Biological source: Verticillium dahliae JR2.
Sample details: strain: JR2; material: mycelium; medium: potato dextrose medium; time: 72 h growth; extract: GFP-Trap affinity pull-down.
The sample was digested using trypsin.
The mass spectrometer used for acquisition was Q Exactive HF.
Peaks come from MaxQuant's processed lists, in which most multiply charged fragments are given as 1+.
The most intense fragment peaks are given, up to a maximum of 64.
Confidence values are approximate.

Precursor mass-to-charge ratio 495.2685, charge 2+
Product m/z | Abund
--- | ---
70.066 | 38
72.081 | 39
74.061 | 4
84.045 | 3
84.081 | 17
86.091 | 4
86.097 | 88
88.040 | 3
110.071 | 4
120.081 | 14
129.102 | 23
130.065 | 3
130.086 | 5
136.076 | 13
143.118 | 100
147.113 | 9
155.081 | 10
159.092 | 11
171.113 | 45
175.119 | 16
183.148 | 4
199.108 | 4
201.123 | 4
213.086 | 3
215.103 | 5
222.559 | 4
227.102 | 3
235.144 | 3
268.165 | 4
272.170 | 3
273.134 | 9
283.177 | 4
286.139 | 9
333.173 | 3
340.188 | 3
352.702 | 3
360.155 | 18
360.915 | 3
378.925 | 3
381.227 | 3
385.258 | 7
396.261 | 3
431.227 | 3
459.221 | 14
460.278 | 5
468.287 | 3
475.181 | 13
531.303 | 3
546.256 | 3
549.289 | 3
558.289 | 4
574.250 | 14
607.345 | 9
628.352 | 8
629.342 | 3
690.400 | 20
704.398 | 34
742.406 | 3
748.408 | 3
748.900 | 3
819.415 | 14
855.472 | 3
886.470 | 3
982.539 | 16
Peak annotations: imm. P 70.066 | imm. V 72.081 | imm. K-NH3 84.081 | imm. D 88.040 | imm. F 120.081 | y(1)-H2O+ 129.102 | y(1)-NH3+ 130.086 | a(2)+ 143.118 | y(1)+ 147.113 | b(2)+ 171.113 | DP internal 213.086 | VD internal 215.103 | b(3)+ 286.139 | y(6)++ 352.702 | DPF internal 360.155 | VDPF internal 459.221 | y(4)+ 460.278 | DPFD internal 475.181 | PFDVV internal 558.289 | y(5)+ 607.345 | y(6)+ 704.398
Assignment: AVDPFDVVK (98%)
Modified residues: none | Matched intensity: 55% | Backbone bonds with an ion: 5 of 8 | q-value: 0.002 | Protein match: Vacuolar protein sorting-associated protein 1 (BJF96_g1301, A0A2J8E7X3) | Order not shown by the fragments: A1-V2, D6-V8